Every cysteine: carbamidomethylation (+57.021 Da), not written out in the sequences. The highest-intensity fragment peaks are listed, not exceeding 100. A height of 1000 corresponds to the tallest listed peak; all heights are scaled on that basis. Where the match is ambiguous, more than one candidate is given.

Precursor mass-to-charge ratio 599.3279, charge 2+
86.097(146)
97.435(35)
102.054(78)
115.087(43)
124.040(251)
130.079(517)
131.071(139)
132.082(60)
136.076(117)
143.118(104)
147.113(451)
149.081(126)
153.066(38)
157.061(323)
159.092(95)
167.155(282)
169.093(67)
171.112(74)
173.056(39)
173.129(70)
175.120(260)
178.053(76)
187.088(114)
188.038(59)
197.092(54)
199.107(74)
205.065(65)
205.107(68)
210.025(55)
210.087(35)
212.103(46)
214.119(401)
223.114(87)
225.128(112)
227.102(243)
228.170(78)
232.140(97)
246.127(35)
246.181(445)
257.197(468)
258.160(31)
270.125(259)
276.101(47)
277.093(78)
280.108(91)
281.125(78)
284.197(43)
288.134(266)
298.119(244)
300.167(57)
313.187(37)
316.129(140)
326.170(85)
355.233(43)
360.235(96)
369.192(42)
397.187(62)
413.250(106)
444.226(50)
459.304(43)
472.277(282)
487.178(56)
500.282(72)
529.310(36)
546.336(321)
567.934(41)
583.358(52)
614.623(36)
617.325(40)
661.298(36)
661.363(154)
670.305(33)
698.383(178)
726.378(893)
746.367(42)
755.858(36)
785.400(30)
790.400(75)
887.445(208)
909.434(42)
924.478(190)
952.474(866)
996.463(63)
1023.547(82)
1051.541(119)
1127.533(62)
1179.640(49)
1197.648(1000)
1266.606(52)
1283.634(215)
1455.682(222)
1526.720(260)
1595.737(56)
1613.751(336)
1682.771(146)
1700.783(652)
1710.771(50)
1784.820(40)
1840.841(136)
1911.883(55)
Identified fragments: 147.11 is y1, 246.18 is y2, 472.28 is y4, 785.40 is y7, 413.25 is b3, 500.28 is b4, 726.38 is b6, 952.47 is b8, 1051.54 is b9, 228.17 is y2-18, 924.48 is y8-17, 698.38 is a6, 1023.55 is a9, 1197.65 is parent, 326.17 is int PEV, 86.10 is imm. L/I, 102.05 is imm. E
Plausible peptides: {"[+42.0106]-TIRSPEPEVK": "99%"}
Precursor mass error: +1.0 ppm; Matched intensity: 34%; Bond coverage: 5 of 9; Neutral mass: 1196.641 Da; Stretches of unproven order: T1-R3, P5-E6, P7-E8

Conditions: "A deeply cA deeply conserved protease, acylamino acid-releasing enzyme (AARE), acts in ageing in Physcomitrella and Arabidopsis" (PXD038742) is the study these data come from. The sample: organism: Physcomitrella patens. Digestion enzyme: trypsin. These spectra were measured on Q Exactive.